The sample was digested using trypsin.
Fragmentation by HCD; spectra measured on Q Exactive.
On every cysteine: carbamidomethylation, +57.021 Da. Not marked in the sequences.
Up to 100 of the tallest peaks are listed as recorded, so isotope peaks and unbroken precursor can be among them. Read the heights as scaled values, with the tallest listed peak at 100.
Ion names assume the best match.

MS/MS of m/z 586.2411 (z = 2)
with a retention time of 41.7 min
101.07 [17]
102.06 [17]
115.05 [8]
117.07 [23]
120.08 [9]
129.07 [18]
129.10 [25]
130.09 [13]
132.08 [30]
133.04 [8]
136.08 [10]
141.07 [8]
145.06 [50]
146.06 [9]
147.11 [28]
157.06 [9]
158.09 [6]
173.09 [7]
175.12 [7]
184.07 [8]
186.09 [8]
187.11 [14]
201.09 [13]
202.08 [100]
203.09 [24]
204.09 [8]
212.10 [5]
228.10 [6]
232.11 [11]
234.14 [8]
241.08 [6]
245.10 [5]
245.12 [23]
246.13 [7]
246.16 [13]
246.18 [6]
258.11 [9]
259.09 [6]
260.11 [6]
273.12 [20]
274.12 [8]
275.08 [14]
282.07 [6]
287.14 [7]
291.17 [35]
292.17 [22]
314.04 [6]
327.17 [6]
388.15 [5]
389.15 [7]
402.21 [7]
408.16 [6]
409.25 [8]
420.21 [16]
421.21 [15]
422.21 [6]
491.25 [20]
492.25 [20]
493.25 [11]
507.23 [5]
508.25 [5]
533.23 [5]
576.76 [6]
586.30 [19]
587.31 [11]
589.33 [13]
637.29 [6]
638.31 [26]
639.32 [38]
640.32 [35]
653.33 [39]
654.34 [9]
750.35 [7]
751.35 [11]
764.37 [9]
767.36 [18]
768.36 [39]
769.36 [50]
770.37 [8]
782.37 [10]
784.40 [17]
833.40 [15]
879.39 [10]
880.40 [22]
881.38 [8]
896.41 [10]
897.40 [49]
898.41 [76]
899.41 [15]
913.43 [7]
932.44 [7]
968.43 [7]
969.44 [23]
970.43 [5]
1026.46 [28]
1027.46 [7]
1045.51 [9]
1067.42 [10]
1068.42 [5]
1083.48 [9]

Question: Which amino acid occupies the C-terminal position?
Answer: Residue: lysine (K).

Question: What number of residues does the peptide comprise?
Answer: It has 9 residues.

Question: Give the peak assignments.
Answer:
y7: 897.40
y5: 653.33
y1: 147.11
y1-H2O: 129.10
imm(E): 102.06
y7-CH4SO: 833.40
b2: 275.08
y5-CH4SO: 589.33
y1-NH3: 130.09
imm(Y): 136.08
y7-H2O: 879.39
y6: 782.37
y5 isotope: 654.34
y6-H2O: 764.37
y3: 409.25
imm(C(cam)): 133.04
y5++: 327.17
y2: 246.18

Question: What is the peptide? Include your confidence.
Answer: NCDEPM[Oxidation]YVK
ID confidence: very strong

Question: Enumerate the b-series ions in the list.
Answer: b2.